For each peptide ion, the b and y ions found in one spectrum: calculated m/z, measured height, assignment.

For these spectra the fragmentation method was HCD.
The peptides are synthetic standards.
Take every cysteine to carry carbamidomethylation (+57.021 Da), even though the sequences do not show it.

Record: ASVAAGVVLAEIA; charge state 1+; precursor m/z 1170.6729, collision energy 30
203.139 12 y_2
329.182 13 b_4
457.241 45 b_6
556.309 100 b_7
655.377 42 b_8
768.461 30 b_9
839.499 18 b_10

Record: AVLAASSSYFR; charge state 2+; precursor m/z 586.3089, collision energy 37
171.113 73 b_2
175.119 19 y_1
284.197 38 b_3
322.187 6 y_2
355.234 8 b_4
485.251 6 y_3
572.283 13 y_4
659.315 25 y_5
746.347 66 y_6
817.384 100 y_7
888.421 100 y_8
1001.505 49 y_9

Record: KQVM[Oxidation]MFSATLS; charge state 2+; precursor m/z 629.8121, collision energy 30
106.050 18 y_1
219.134 72 y_2
257.161 6 b_2
320.182 9 y_3
356.229 15 b_3
391.190 5 b_6 2+
434.706 27 b_7 2+
470.225 6 b_8 2+
503.265 13 b_4
520.749 28 b_9 2+
634.305 27 b_5
781.374 50 b_6
868.406 32 b_7
939.443 59 b_8
1040.490 100 b_9

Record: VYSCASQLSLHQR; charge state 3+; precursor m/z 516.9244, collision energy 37
175.119 36 y_1
220.622 9 y_3 2+
263.139 21 b_2
303.178 25 y_2
440.236 47 y_3
484.767 12 y_8 2+
520.286 9 y_9 2+
553.320 28 y_4
600.301 10 y_10 2+
640.353 100 y_5
643.817 11 y_11 2+
753.437 72 y_6
881.495 37 y_7
968.527 71 y_8
1039.564 52 y_9
1199.595 3 y_10

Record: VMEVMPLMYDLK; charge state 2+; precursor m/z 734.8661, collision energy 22
147.113 1 y_1
231.116 30 b_2
260.197 3 y_2
360.159 42 b_3
375.224 4 y_3
440.236 5 y_7 2+
459.227 33 b_4
505.756 2 y_8 2+
538.287 6 y_4
590.268 29 b_5
619.812 8 y_10 2+
669.328 3 y_5
685.332 11 y_11 2+
687.320 1 b_6
782.412 2 y_6
800.404 2 b_7
879.464 100 y_7
931.445 2 b_8
1010.505 51 y_8
1094.508 1 b_9
1109.573 27 y_9
1209.535 1 b_10
1238.616 40 y_10
1369.656 2 y_11

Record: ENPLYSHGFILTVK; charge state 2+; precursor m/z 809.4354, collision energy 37
147.113 64 y_1
244.093 100 b_2
246.181 25 y_2
341.146 25 b_3
347.229 27 y_3
454.230 11 b_4
457.777 6 y_8 2+
460.313 20 y_4
501.293 5 y_9 2+
573.397 13 y_5
582.824 7 y_10 2+
617.293 5 b_5
639.366 5 y_11 2+
687.893 9 y_12 2+
720.465 6 y_6
777.487 26 y_7
898.405 6 b_8
914.546 19 y_8
1001.578 25 y_9
1045.474 17 b_9
1158.558 8 b_10
1164.641 25 y_10
1277.725 5 y_11
1374.778 6 y_12

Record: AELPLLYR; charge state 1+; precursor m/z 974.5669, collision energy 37
175.119 94 y_1
201.087 91 b_2
314.171 68 b_3
338.182 20 y_2
411.224 73 b_4
451.266 16 y_3
524.308 32 b_5
661.403 41 y_5
774.487 100 y_6

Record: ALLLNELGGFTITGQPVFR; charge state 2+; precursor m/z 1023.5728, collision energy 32
175.119 23 y_1
185.128 35 b_2
298.213 52 b_3
322.187 20 y_2
518.309 54 y_4
654.382 15 b_6
703.389 24 y_6
804.436 36 y_7
917.520 15 y_8
1018.568 31 y_9
1165.636 19 y_10
1222.658 33 y_11
1279.679 100 y_12
1392.763 36 y_13
1521.806 19 y_14
1635.849 26 y_15

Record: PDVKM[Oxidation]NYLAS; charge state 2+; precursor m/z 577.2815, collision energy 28
106.050 16 y_1
177.087 66 y_2
213.087 39 b_2
290.171 8 y_3
312.155 21 b_3
351.168 4 b_6 2+
432.700 100 b_7 2+
440.250 8 b_4
453.234 5 y_4
489.242 84 b_8 2+
524.760 57 b_9 2+
587.286 4 b_5
701.329 9 b_6
842.408 6 y_7
864.392 27 b_7
941.476 6 y_8
977.476 25 b_8
1048.513 3 b_9
1056.503 7 y_9

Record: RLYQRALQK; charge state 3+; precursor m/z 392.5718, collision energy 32
147.113 20 y_1
270.192 20 b_2
359.211 100 b_5 2+
394.730 70 b_6 2+
433.256 12 b_3
451.272 76 b_7 2+
515.301 64 b_8 2+
561.314 9 b_4
717.415 5 b_5

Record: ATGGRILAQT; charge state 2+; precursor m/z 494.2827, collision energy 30
120.066 42 y_1
173.092 52 b_2
230.114 30 b_3
248.124 15 y_2
278.664 1 b_6 2+
319.161 5 y_3
335.206 10 b_7 2+
370.724 11 b_8 2+
434.754 5 b_9 2+
443.236 9 b_5
458.764 1 y_9 2+
556.320 12 b_6
669.404 69 b_7
740.441 100 b_8
758.452 5 y_7
815.473 76 y_8
868.500 38 b_9
916.521 4 y_9

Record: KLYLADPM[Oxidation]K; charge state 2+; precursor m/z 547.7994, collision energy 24
147.113 5 y_1
242.186 10 b_2
294.148 1 y_2
391.201 100 y_3
401.229 2 b_7 2+
405.250 5 b_3
483.752 1 y_8 2+
506.228 5 y_4
518.334 5 b_4
577.265 9 y_5
589.371 3 b_5
690.349 7 y_6
704.398 51 b_6
853.412 20 y_7
948.486 3 b_8
966.496 13 y_8

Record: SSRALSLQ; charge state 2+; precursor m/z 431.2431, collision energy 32
147.076 100 y_1
260.160 9 y_2
301.666 2 b_6 2+
331.172 7 b_3
344.211 9 y_6 2+
402.210 8 b_4
515.294 19 b_5
602.326 83 b_6
687.415 98 y_6
715.410 49 b_7